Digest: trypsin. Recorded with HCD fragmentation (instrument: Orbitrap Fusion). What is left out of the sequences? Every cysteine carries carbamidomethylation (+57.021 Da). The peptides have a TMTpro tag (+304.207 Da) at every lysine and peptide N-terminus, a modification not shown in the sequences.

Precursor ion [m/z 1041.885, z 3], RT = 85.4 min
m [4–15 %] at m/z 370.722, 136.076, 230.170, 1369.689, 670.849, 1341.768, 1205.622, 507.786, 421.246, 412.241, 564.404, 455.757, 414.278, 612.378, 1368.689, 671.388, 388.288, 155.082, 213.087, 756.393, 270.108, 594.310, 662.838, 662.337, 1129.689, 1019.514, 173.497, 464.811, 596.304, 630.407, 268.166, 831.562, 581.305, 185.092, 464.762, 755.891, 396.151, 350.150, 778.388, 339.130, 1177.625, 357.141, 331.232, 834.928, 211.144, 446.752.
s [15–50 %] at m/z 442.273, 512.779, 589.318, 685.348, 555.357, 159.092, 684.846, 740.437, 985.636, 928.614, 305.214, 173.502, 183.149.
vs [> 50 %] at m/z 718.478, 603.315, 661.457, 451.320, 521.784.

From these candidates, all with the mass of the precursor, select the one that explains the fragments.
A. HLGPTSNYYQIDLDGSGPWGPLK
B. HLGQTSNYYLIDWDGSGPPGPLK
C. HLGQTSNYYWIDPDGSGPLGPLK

HLGQTSNYYWIDPDGSGPLGPLK, candidate C.

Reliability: 99%
Identified fragments:
ion	m/z
y4	718.478
b8(2+)	603.315
y3	661.457
y1	451.320
b7(2+)	521.784
b1	442.273
b7-H2O(2+)	512.779
b9(2+)+i	685.348
b2	555.357
imm. W	159.092
b9(2+)	684.846
b4	740.437
y7	985.636
y6	928.614
tag ion	305.214
PL-CO internal	183.149
b4(2+)	370.722
imm. Y	136.076
b9+i	1369.689
y11	1341.768
b8	1205.622
b5(2+)	421.246
b5-H2O(2+)	412.241
y2	564.404
b6-H2O(2+)	455.757
a1	414.278
b3	612.378
b9	1368.689
y11(2+)	671.388
GP internal	155.082
DP internal	213.087
PDG internal	270.108
b8-H2O(2+)	594.310
y9	1129.689
y6(2+)	464.811
GPL internal	268.166
y5	831.562
DP-CO internal	185.092
b6(2+)	464.762
YW internal	350.150
a8	1177.625
PDGS internal	357.141
y3(2+)	331.232
PL internal	211.144